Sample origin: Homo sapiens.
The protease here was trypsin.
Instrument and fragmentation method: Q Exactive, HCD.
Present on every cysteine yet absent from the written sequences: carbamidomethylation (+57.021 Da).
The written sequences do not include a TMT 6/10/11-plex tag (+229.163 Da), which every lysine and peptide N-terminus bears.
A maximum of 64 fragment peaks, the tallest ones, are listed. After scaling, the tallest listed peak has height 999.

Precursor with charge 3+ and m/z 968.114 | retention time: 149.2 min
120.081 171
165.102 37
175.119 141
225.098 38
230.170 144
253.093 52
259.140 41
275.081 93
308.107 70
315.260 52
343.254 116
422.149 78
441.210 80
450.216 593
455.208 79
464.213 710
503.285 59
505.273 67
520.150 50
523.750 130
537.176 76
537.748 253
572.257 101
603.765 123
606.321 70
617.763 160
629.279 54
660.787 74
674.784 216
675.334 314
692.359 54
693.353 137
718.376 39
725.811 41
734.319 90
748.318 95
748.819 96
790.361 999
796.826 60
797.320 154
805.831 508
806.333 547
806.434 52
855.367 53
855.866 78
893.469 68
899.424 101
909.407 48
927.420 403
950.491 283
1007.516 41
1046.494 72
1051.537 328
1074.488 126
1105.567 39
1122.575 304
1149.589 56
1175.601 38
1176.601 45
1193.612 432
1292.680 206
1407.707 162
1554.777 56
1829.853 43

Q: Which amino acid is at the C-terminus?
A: R, arginine.

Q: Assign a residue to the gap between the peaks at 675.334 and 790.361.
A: A residue mass of 115.027, that of aspartate (D), matches the observed gap of 115.027.

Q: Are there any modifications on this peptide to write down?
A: No, none.

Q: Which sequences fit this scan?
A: {"LCGDDHFCNFDVAATGSLSTGTATR": "99%"}

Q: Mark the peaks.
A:
790.361 → b(5)
464.213 → b(6)²⁺
806.333 → b(11)²⁺ iso1
805.831 → b(11)²⁺
1193.612 → y(13)
927.420 → b(6)
1051.537 → y(11)
675.334 → b(4)
1122.575 → y(12)
950.491 → y(10)
537.748 → b(7)²⁺
674.784 → b(9)²⁺
1292.680 → y(14)
120.081 → imm(F)
1407.707 → y(15)
617.763 → b(8)²⁺
797.320 → b(11)-NH3²⁺
230.170 → tag ion
175.119 → y(1)
693.353 → y(7)
1074.488 → b(7)
343.254 → b(1)
899.424 → a(6)
748.819 → b(10)²⁺ iso1
748.318 → b(10)²⁺
275.081 → int. CN
455.208 → b(6)-H2O²⁺
422.149 → int. FCN
855.866 → b(12)²⁺ iso1
537.176 → int. CNFD
1046.494 → a(7)
606.321 → y(6)
308.107 → int. FC
893.469 → y(9)
505.273 → y(5)
796.826 → b(11)-H2O²⁺
503.285 → b(2)
1554.777 → y(16)
855.367 → b(12)²⁺
315.260 → a(1)
253.093 → int. DH
806.434 → y(8)
909.407 → b(6)-H2O
1176.601 → y(13)-H2O iso1
259.140 → y(2)-NH3
1175.601 → y(13)-H2O
225.098 → int. DH-CO
165.102 → y(3)-H2O²⁺

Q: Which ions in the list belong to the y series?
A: y1, y5, y6, y7, y8, y9, y10, y11, y12, y13, y14, y15 and y16.